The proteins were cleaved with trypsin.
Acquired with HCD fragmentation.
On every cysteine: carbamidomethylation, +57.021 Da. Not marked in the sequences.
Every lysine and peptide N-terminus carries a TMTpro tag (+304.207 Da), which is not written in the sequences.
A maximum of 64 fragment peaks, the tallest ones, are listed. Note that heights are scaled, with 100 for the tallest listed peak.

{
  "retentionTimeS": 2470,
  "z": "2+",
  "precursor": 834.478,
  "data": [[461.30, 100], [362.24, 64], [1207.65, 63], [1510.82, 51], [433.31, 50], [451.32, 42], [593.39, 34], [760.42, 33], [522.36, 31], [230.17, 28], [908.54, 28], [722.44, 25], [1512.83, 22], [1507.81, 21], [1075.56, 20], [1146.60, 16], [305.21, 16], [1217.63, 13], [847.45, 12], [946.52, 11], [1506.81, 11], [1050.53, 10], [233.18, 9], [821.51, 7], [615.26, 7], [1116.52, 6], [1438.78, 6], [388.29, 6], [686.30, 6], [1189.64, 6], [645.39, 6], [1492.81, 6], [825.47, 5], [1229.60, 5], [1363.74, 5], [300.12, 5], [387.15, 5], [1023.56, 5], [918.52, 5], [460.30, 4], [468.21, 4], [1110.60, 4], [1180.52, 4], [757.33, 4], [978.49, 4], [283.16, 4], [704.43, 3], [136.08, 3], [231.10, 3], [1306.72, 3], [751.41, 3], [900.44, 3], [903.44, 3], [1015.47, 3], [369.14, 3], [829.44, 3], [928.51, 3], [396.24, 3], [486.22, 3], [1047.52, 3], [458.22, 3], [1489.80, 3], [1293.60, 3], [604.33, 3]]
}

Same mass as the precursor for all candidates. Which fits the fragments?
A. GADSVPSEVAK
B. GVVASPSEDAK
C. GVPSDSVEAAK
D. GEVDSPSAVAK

C - GVPSDSVEAAK.

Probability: 0.99
Peaks accounted for: [(300.12, "PSD internal"), (305.21, "whole tag"), (362.24, "b1"), (387.15, "PSDS internal"), (433.31, "a2"), (451.32, "y1"), (461.30, "b2"), (486.22, "PSDSV internal"), (522.36, "y2"), (593.39, "y3"), (604.33, "y9²⁺"), (615.26, "PSDSVE internal"), (645.39, "b4"), (704.43, "y4-H2O"), (722.44, "y4"), (760.42, "b5"), (821.51, "y5"), (825.47, "precursor-H2O²⁺"), (829.44, "b6-H2O"), (847.45, "b6"), (908.54, "y6"), (918.52, "a7"), (928.51, "b7-H2O"), (946.52, "b7"), (1023.56, "y7"), (1075.56, "b8"), (1110.60, "y8"), (1146.60, "b9"), (1189.64, "y9-H2O"), (1207.65, "y9"), (1217.63, "b10"), (1306.72, "y10")]